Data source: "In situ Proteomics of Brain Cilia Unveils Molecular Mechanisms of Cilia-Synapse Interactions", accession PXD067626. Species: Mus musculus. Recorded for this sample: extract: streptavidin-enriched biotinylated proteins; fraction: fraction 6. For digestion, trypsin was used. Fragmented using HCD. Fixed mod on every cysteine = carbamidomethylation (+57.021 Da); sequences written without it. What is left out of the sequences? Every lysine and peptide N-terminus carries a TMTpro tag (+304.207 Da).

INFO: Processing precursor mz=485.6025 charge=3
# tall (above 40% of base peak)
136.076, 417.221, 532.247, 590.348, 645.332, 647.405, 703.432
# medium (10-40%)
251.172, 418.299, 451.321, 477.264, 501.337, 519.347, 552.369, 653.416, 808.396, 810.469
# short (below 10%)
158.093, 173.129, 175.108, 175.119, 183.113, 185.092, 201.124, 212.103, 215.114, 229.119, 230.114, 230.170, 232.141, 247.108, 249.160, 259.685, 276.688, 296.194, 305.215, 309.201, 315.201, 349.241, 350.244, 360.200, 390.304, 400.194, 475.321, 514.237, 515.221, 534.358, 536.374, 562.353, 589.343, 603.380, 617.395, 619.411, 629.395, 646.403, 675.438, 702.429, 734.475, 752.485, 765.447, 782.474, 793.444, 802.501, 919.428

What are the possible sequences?
* LTQYIDGQGR, probability 0.99

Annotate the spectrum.
imm(Y)	136.076
y1-NH3	158.093
y1	175.119
int. ID-CO	201.124
int. TQ-H2O	212.103
y2-NH3	215.114
int. ID	229.119
int. TQ	230.114
y2	232.141
whole tag	305.215
y3	360.200
a1	390.304
y4-NH3	400.194
y4	417.221
b1	418.299
b2-H2O	501.337
y5-H2O	514.237
y5-NH3	515.221
b2	519.347
y5	532.247
a3	619.411
b3-H2O	629.395
y6	645.332
b3	647.405
a4	782.474
b4-NH3	793.444
y7	808.396
b4	810.469
y8-NH3	919.428

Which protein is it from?
Calcium/calmodulin-dependent protein kinase type II subunit beta (Camk2b, P28652), residues 498 to 507 (not unique: other genes encoding it, 1).